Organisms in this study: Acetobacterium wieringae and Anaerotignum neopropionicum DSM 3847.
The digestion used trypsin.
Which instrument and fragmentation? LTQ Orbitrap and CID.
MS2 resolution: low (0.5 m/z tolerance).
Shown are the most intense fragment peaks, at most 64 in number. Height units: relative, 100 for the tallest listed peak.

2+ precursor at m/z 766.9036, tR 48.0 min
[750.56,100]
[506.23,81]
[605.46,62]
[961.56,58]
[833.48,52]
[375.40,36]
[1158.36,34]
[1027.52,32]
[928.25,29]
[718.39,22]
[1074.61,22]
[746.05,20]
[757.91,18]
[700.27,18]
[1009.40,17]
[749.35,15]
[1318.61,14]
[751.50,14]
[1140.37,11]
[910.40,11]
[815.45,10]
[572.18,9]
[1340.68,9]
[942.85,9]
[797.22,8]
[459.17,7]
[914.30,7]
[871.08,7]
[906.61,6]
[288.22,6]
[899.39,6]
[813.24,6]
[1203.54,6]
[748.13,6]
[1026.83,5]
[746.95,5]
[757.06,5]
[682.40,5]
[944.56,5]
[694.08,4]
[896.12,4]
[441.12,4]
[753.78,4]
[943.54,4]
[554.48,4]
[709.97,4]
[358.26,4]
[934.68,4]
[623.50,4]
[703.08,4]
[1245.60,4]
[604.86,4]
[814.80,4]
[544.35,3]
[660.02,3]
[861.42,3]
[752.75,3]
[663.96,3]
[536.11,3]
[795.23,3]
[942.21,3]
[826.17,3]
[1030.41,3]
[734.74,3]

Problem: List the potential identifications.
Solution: LTDELQDIVMSIR (high)

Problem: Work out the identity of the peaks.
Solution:
y4+: 506.23
y5+: 605.46
y8+: 961.56
y7+: 833.48
y3+: 375.40
b10+: 1158.36
b9+: 1027.52
b8+: 928.25
y6+: 718.39
y9+: 1074.61
precursor-H2O++: 757.91
b6+: 700.27
b9-H2O+: 1009.40
y11+: 1318.61
b10-H2O+: 1140.37
b8-H2O+: 910.40
b7+: 815.45
b5+: 572.18
b12-H2O+: 1340.68
b7-H2O+: 797.22
b4+: 459.17
y2+: 288.22
y10+: 1203.54
b6-H2O+: 682.40
y8-NH3+: 944.56
b4-H2O+: 441.12
y8-H2O+: 943.54
y3-NH3+: 358.26
b11+: 1245.60
a5+: 544.35
y11++: 660.02

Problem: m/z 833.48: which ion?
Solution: m/z: 833.48 | Ion: y7+ | Description: the last 7 residues (DIVMSIR), charge 1+

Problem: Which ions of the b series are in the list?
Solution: b4, b5, b6, b7, b8, b9, b10 and b11.

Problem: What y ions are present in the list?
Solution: y2, y3, y4, y5, y6, y7, y8, y9, y10 and y11.